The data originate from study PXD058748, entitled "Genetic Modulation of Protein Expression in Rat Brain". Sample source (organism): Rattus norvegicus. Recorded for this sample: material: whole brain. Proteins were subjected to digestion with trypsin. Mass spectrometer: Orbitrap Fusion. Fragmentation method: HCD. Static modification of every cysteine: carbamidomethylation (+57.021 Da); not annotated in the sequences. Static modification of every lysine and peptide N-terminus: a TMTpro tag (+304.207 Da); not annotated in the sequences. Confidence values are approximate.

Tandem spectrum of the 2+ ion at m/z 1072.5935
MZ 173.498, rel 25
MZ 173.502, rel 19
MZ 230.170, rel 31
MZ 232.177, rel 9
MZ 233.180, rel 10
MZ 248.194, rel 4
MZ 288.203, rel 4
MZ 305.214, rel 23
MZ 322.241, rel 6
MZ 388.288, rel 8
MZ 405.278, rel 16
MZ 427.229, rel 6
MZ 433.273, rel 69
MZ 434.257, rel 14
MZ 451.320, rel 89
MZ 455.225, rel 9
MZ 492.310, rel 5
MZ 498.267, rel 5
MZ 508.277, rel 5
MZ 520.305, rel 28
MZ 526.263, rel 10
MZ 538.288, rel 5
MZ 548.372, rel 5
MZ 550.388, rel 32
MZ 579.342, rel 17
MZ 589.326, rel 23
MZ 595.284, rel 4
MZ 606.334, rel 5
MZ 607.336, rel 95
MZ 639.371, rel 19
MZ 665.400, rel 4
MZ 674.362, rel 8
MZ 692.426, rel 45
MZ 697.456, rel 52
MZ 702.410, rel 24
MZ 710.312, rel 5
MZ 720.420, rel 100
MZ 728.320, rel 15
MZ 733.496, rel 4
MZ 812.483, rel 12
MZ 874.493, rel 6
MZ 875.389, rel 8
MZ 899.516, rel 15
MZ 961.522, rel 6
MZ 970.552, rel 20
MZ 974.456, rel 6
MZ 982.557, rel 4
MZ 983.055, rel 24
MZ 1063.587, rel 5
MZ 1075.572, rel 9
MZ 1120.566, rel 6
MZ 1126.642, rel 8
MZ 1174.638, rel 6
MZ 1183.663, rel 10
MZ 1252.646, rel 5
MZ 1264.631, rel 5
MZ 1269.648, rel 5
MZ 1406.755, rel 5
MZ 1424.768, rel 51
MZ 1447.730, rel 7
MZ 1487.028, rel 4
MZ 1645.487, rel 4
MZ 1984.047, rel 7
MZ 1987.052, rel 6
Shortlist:
- QSSLPGSGGVASDFVK (confidence 99%)
Formula: C82[13C]14H156N20[15N]4O30
Theoretical neutral mass: 2143.1770 Da
Mass error: -2.1 ppm
Matched intensity: 72%
Neutral mass: 2143.172 Da
Order not shown by the fragments: P5-G6
Assigned peaks: y1 451.320, y2 550.388, y3 697.456, y4 812.483, y5 899.516, y6 970.552, y8 1126.642, y9 1183.663, y12 1424.768, b1 433.273, b2 520.305, b3 607.336, b4 720.420, b6 874.493, b7 961.522, b9 1075.572, b10 1174.638, b13 1447.730, y12-H2O 1406.755, b3-H2O 589.326, b4-H2O 702.410, a1 405.278, a2 492.310, a3 579.342, a4 692.426, prec-H2O(2+) 1063.587, int(PGSGGV) 455.225, tag ion 305.214